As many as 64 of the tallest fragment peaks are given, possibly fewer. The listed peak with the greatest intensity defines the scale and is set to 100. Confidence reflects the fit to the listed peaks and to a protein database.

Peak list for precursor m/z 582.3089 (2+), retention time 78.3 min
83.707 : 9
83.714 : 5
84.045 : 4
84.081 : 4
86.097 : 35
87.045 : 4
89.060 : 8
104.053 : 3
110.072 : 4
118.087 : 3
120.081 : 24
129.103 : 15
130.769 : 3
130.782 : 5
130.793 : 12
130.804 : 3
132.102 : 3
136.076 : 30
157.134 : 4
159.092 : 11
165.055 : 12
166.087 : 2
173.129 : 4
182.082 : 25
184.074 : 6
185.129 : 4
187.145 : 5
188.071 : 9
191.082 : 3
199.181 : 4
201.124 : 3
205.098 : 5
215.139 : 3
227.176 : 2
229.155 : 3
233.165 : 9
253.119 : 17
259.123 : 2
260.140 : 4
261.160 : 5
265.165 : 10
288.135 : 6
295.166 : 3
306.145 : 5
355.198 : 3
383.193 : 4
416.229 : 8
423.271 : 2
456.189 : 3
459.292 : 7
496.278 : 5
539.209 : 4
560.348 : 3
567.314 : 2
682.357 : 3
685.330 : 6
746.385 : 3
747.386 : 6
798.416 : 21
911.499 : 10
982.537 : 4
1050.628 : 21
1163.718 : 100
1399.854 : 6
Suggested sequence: TKWPGDILAY 0.99
Calculated monoisotopic mass: 1162.6023 Da | Matched intensity: 33% | Cleavages seen: 5 of 9 | Taxon: Homo sapiens | Observed mass: 1162.603 Da | Order not fixed by the main ion series: T1-W3, P4-D6
Ions assigned:
m/z 86.097: Imm-L/I
m/z 136.076: Imm-Y
m/z 182.082: y1
m/z 798.416: b7
m/z 253.119: y2
m/z 159.092: Imm-W
m/z 911.499: b8
m/z 416.229: b3
m/z 685.330: b6
m/z 496.278: int. PGDIL
m/z 982.537: b9
m/z 383.193: int. PGDI
m/z 84.081: Imm-K-NH3
m/z 456.189: int. WPGD
m/z 567.314: int. PGDILA

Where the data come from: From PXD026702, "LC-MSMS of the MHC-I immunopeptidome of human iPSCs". Organism: Homo sapiens. Sample conditions: strain: Fibro-iPSC; material: cells; treatment: interferon gamma; dose: 40 ng/mL; time: 72 hours; extract: MHC class I immunoprecipitation (W6/32). No protease digestion was performed before the peptides were measured. Mass spectrometer: Q Exactive HF.